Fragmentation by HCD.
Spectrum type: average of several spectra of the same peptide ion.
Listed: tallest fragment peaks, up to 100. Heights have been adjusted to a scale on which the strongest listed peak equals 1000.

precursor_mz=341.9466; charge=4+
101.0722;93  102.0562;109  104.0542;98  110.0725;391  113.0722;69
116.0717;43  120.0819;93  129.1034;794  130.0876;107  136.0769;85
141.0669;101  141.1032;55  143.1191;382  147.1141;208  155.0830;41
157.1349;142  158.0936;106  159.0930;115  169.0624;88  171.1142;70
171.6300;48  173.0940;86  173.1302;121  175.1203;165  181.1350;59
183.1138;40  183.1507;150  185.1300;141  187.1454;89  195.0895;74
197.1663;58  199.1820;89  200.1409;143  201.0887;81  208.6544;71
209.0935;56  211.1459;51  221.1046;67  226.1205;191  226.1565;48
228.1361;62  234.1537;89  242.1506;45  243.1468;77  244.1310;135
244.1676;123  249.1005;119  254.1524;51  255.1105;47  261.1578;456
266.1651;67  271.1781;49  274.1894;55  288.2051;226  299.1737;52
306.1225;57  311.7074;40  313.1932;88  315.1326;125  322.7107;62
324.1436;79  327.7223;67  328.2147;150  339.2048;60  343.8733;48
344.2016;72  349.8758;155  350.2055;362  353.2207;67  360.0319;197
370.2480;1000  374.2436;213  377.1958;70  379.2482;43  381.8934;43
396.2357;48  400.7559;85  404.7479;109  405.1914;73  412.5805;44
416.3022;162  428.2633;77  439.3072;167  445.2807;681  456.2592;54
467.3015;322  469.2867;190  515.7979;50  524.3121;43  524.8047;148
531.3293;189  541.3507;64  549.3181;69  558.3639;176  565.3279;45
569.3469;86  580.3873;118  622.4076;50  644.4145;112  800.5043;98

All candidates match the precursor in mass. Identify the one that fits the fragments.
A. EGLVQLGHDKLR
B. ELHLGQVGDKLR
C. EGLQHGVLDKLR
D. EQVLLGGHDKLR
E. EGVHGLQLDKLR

Candidate C: EGLQHGVLDKLR. Ion matches (b and y): 7 for A, 8 for B, 13 for C, 8 for D and 9 for E.

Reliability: 99%
Fragment ions: immonium Q at 101.07, a1+ at 102.06, immonium H at 110.07, y1-NH3+ at 158.09, b2-H2O+ at 169.06, y1+ at 175.12, y3-NH3++ at 200.14, y3++ at 208.65, y4++ at 266.17, y2-NH3+ at 271.18, y2+ at 288.21, int(GLQ) at 299.17, y8+++ at 313.19, y5++ at 322.71, y7++ at 400.76, y11+++ at 412.58, y3+ at 416.30, y8++ at 469.29, y9-H2O++ at 524.31, y9-NH3++ at 524.80, y4+ at 531.33, y5+ at 644.41, y7+ at 800.50